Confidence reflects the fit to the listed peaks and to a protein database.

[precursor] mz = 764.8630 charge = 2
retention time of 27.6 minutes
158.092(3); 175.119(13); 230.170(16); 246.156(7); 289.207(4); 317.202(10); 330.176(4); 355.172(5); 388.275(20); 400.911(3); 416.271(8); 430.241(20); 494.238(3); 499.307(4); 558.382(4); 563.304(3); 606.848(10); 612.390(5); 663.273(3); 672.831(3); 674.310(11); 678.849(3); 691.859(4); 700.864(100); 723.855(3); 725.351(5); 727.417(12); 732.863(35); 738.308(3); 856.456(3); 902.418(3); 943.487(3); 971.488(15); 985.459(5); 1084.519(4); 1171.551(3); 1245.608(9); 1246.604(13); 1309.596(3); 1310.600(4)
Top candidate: [TMT6plex]-SVM[Oxidation]IDEDM[Oxidation]TAR
ID confidence: 0.99
Precursor mass error: +0.2 ppm; Bond coverage: 7 of 10; Protein: Scaffold protein ILK (Ilk, Q99J82)
Peak assignments:
ion	m/z
y1-NH3	158.092
y1	175.119
tag ion	230.170
y2	246.156
a1	289.207
b1	317.202
y3-NH3	330.176
a2	388.275
b2	416.271
y4-CH4SO	430.241
y4	494.238
b3-CH4SO	499.307
b3	563.304
b4-CH4SO	612.390
y6-CH4SO	674.310
b5-CH4SO	727.417
parent-CH4SO 2+	732.863
y6	738.308
b6-CH4SO	856.456
y8-CH4SO	902.418
b7-CH4SO	971.488

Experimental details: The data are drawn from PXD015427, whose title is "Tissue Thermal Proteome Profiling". The sample is from Rattus norvegicus. The proteins underwent trypsin digestion. Precursors were fragmented using HCD; instrument: Q Exactive.